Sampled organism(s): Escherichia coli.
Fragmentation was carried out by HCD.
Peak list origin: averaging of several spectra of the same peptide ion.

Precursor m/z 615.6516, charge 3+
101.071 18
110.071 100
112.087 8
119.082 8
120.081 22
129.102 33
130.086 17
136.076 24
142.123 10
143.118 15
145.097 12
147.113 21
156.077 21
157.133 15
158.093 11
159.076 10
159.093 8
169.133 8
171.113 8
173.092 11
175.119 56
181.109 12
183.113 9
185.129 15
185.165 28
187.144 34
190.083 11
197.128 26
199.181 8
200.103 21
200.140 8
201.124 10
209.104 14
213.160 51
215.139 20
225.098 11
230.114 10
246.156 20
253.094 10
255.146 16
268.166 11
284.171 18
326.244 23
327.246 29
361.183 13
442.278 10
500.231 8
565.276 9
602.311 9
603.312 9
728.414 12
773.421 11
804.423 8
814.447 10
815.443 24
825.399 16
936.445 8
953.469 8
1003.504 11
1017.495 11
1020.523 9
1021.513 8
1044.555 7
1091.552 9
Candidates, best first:
#1 LTAQIN[Deamidated]HLQGHFAEHK, probability 90%
Molecular formula: C82H125N25O24; Calculated mass: 1843.9329 Da; Intensity explained: 35%; Bonds covered: 6 of 15; Protein: Small ribosomal subunit protein uS15 (rpsO, P0ADZ4); Residues: 32-47; Order taken from the database: L1-T2, A3-N6, H7-L8, G10-E14
Peak labels: 147.113 (y1), 284.171 (y2), 825.399 (y7), 953.469 (y8), 602.311 (y10²⁺), 215.139 (b2), 129.102 (y1-H2O), 130.086 (y1-NH3), 936.445 (y8-NH3), 197.128 (b2-H2O), 268.166 (b3-H2O), 1003.504 (b9-NH3), 187.144 (a2), 101.071 (imm. Q), 110.071 (imm. H), 120.081 (imm. F)